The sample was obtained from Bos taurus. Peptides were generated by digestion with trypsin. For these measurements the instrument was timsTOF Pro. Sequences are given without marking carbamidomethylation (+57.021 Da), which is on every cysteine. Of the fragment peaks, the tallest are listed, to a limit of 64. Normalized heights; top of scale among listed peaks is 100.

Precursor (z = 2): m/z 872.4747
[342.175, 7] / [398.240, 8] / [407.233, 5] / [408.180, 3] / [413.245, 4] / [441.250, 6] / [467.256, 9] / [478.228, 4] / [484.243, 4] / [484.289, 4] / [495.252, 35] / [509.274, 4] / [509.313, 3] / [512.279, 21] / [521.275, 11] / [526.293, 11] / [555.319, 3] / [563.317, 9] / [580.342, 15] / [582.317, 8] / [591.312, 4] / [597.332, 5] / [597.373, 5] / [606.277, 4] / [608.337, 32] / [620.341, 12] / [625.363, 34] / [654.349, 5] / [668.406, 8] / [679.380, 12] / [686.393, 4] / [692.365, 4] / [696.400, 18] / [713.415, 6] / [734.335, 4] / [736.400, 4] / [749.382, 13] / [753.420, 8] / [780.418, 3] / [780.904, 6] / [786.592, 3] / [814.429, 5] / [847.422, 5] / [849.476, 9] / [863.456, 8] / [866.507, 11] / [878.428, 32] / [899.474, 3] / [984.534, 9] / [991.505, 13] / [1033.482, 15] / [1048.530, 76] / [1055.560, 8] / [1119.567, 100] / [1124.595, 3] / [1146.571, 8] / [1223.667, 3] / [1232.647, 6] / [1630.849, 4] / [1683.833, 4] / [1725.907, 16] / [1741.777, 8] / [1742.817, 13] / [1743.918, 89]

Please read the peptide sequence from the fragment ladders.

The neutral mass of the precursor (m/z 872.4747, 2+) is 1742.935 Da.

y series read C-terminus first; origin at water plus a proton (19.018):
y ion 407.233: +388.215 = a gap, not read here
y ion 521.275: +114.042 = N
y ion 620.341: +99.066 = V
y ion 749.382: +129.041 = E
y ion 878.428: +129.046 = E
y ion 991.505: +113.077 = L/I
y ion 1048.530: +57.025 = G
y ion 1119.567: +71.037 = A
y ion 1232.647: +113.080 = L/I
y ion 1630.849: +398.202 = a gap, not read here
Mass difference, last y ion to MH+: 113.09 = L/I

b series, N-terminal end first, starting from the mass of a proton (1.007):
b ion 398.240: +397.233 = a gap, not read here
b ion 512.279: +114.039 = N
b ion 625.363: +113.084 = L/I
b ion 696.400: +71.037 = A
b ion 753.420: +57.020 = G
b ion 866.507: +113.087 = L/I
b ion 1124.595: +258.088 = perhaps E + E
b ion 1223.667: +99.072 = V

Given the precursor mass, the b ion at 398.240 and the y ion at 1630.849 break bonds that are 284.14 apart: a gap that could be F + H

Sequence with mass gaps: L{284.14}NLAGLEEVN{388.215}. L stands for leucine or isoleucine, which have the same mass.

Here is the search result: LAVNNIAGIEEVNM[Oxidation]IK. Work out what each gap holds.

284.14: AVN, 284.148 by calculation
388.215: M[Oxidation]IK, 388.214 by calculation
Its calculated mass is 1742.924 Da, and the precursor gives 1742.935.

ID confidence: strong, 90%
Fragment matches:
| m/z | ion |
|---|---|
| 342.18 | NNI internal |
| 398.24 | b4 |
| 407.23 | y3 |
| 484.29 | a5 |
| 495.25 | b5-NH3 |
| 512.28 | b5 |
| 521.28 | y4 |
| 597.37 | a6 |
| 608.34 | b6-NH3 |
| 620.34 | y5 |
| 625.36 | b6 |
| 668.41 | a7 |
| 679.38 | b7-NH3 |
| 696.40 | b7 |
| 736.40 | b8-NH3 |
| 749.38 | y6 |
| 753.42 | b8 |
| 780.42 | y14++ |
| 814.43 | y7-CH4SO |
| 849.48 | b9-NH3 |
| 863.46 | precursor-H2O++ |
| 866.51 | b9 |
| 878.43 | y7 |
| 984.53 | y9-CH4SO |
| 991.51 | y8 |
| 1048.53 | y9 |
| 1119.57 | y10 |
| 1124.60 | b11 |
| 1223.67 | b12 |
| 1232.65 | y11 |
| 1630.85 | y15 |
| 1743.92 | precursor |